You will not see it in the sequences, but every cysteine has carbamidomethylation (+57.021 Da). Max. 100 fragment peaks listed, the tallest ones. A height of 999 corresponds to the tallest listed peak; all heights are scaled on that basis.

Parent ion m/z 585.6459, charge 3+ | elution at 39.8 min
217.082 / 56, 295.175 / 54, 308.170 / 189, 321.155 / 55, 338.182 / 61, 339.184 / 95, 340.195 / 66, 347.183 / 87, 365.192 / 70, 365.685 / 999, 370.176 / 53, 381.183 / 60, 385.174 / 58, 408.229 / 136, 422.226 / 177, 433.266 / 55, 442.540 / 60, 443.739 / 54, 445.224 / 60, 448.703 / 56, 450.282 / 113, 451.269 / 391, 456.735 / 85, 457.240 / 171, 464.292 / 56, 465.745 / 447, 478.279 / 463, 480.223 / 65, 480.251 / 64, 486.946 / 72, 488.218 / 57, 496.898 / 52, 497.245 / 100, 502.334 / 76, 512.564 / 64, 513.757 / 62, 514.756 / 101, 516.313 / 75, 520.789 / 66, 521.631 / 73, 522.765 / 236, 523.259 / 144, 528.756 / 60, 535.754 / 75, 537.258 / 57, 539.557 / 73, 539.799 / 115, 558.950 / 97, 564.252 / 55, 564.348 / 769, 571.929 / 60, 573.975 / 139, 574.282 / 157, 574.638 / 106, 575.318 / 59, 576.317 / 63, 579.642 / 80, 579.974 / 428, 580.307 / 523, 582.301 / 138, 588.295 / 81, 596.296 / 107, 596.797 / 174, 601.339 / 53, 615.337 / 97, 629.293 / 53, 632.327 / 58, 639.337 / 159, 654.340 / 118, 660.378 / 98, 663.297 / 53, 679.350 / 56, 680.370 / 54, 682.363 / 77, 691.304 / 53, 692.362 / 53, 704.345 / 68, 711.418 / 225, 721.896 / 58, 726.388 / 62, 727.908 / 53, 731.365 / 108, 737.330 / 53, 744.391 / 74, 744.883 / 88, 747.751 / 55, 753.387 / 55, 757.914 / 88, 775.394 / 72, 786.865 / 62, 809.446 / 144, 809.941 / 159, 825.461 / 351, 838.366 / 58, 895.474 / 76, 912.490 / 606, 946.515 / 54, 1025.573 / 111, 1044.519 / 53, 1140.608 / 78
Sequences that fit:
#1 HLNIHDLSNFIIYR (firm)
PTMs: none; Precursor mass error: -6.0 ppm; Bond coverage: 11 of 13; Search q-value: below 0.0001; Order not shown by the fragments: L2-N3, Y13-R14
Peak annotations: 308.170 b5(2+), 321.155 y2-NH3, 338.182 y2, 347.183 b3-H2O, 365.192 b3, 365.685 b6(2+), 422.226 b7(2+), 450.282 a4, 451.269 y3, 456.735 b8-H2O(2+), 465.745 b8(2+), 478.279 b4, 480.223 internal-NIHD, 513.757 b9-H2O(2+), 522.765 b9(2+), 564.348 y4, 579.642 precursor-H2O(3+), 579.974 precursor-NH3(3+), 580.307 precursor-NH3(3+) isotope, 596.296 b10(2+), 615.337 b5, 639.337 y10(2+), 711.418 y5, 744.391 y12-NH3(2+), 809.446 y13(2+), 809.941 y13(2+) isotope, 825.461 y6, 895.474 y7-NH3, 912.490 y7, 1025.573 y8, 1044.519 b9, 1140.608 y9

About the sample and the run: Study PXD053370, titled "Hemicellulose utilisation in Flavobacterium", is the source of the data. Sample origin: Flavobacterium sp. F52. Sample conditions: strain: DSM2064 (UW101); material: whole cells; medium: minimal A medium with xyloglucan. Digestion: trypsin. These spectra were measured on Orbitrap Fusion.